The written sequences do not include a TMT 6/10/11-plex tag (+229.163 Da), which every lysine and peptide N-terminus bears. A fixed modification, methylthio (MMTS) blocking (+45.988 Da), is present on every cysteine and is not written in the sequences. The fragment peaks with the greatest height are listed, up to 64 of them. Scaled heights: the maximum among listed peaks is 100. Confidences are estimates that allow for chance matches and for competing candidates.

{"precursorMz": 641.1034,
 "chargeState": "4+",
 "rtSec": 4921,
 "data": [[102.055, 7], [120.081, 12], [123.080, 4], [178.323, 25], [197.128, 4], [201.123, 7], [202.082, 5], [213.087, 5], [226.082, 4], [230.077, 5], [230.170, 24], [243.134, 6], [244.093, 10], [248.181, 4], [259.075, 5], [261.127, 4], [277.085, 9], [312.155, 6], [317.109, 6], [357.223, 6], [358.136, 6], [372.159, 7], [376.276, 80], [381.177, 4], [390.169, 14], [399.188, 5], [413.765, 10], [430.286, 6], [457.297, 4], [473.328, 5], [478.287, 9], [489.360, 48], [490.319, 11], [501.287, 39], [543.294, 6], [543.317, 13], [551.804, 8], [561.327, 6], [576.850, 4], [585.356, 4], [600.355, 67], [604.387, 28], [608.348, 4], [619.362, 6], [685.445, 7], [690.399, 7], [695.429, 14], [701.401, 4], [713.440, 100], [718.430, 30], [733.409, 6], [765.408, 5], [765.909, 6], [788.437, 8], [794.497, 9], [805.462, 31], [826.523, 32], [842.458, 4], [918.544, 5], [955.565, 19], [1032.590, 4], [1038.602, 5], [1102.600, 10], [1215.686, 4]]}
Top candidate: GVDVIIEM(ox)LANENLSNDLK (confidence 0.99)
Chemical formula: C105[13C]8H191N25[15N]2O37S; Calculated mass: 2560.3824 Da; Mass error: +0.8 ppm; Bonds covered: 14 of 18; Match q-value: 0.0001; Taxon: Mus musculus; Precursor neutral mass: 2560.384 Da; Order not fixed by the main ion series: G1-D3, A10-E12
Ions assigned:
376.276 → y1
489.360 → y2
604.387 → y3
718.430 → y4
805.462 → y5
918.544 → y6
1032.590 → y7
501.287 → b3
600.355 → b4
713.440 → b5
826.523 → b6
955.565 → b7
1102.600 → b8
1215.686 → b9
701.401 → y4-NH3
788.437 → y5-NH3
695.429 → b5-H2O
1038.602 → b8-CH4SO
685.445 → a5
201.123 → LS internal
202.082 → SN internal
226.082 → NE-H2O internal
230.077 → ND internal
243.134 → IE internal
244.093 → NE internal
259.075 → EM(ox)-H2O internal
261.127 → M(ox)L internal
277.085 → EM(ox) internal
317.109 → SND internal
358.136 → NEN internal
372.159 → IEM(ox)-H2O internal
390.169 → IEM(ox) internal
102.055 → immonium E
230.170 → cleaved tag

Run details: Source species: Mus musculus. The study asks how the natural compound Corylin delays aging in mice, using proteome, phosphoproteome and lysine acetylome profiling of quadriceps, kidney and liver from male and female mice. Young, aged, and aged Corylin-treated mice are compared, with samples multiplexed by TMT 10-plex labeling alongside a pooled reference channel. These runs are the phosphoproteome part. Conditions of this sample: strain: C57BL/6J; material: quadriceps muscle; extract: TiO2 phosphopeptide enrichment (acetyl-lysine flow-through); sex: male; mixed groups: young, aged, aged + Corylin, pooled reference. Digestion: trypsin. The experiment used Orbitrap Fusion Lumos as its mass spectrometer.